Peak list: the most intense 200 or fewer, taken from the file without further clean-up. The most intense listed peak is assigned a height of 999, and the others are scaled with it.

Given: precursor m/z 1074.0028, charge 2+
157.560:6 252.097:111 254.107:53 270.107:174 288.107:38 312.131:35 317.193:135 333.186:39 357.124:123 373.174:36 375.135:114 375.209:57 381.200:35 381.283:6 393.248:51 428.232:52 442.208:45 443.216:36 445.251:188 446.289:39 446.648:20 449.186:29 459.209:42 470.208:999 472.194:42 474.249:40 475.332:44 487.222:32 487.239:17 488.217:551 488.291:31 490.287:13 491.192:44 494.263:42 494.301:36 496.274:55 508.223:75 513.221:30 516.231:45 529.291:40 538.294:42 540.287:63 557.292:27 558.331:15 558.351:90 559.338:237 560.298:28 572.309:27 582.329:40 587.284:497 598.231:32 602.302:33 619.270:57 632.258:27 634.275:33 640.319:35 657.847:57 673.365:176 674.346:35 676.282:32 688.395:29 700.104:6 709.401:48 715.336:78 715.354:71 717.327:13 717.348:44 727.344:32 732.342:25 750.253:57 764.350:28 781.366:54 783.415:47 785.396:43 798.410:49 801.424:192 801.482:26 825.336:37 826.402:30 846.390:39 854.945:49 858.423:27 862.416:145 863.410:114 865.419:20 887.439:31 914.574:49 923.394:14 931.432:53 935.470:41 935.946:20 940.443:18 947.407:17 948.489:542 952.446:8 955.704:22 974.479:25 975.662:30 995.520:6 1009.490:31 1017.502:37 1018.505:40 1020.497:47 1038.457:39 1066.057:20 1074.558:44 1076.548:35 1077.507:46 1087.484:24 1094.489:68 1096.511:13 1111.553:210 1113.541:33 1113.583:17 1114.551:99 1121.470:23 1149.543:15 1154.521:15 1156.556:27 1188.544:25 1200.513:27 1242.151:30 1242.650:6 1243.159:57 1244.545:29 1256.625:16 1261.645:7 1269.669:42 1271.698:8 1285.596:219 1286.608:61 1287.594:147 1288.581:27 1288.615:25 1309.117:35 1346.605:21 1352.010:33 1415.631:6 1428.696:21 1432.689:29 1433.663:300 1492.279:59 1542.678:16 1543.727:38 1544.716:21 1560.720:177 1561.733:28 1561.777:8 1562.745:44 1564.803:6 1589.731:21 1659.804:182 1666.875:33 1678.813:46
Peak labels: 317.193 y3 +AAR, 445.251 y4 +Q, 558.331 y5 +L, 673.365 y6 +D, 801.424 y7 +Q, 948.489 y8 +F, 1111.553 y9 +Y, 1285.596 y10 +C[Propionamide], 1432.689 y11 +F, 1560.720 y12 +Q, 1659.804 y13 +V, 1017.502 y16++ +C[Propionamide]SI, 288.107 b2 +[Acetyl]-AC[Propionamide], 375.135 b3 +S, 488.217 b4 +I, 587.284 b5 +V, 715.336 b6 +Q, 862.416 b7 +F, 1346.605 b10 +C[Propionamide]YF, 428.232 y4-NH3, 783.415 y7-H2O, 1415.631 y11-NH3, 1543.727 y12-NH3, 357.124 b3-H2O, 470.208 b4-H2O, 632.258 int FC[Propionamide]YF, 1286.608 y10 13C, 1561.733 y12 13C, 1562.745 y12 13C2
First choice: [Acetyl]-AC[Propionamide]SIVQFC[Propionamide]YFQDLQAAR, probability 99%
Mods: acetylation on the N-terminus, propionamide on C2 and propionamide on C8
Monoisotopic mass: 2145.9976 Da
Precursor mass error: -3.0 ppm
Explained intensity: 49%
Cleavages seen: 14 of 16
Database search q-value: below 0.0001
Neutral mass: 2145.991 Da
Residues the ladder does not order: A15-R17

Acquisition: In terms of species, the sample is from Homo sapiens. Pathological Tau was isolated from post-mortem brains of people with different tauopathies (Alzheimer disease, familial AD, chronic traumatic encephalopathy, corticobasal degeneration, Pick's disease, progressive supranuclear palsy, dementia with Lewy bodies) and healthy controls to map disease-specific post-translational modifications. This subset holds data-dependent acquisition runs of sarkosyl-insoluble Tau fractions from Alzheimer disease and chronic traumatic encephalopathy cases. Sample conditions: material: cerebral cortex; clinical group: Alzheimer disease; extract: sarkosyl-insoluble fraction. Proteolysis: trypsin. Source instrument: timsTOF Pro.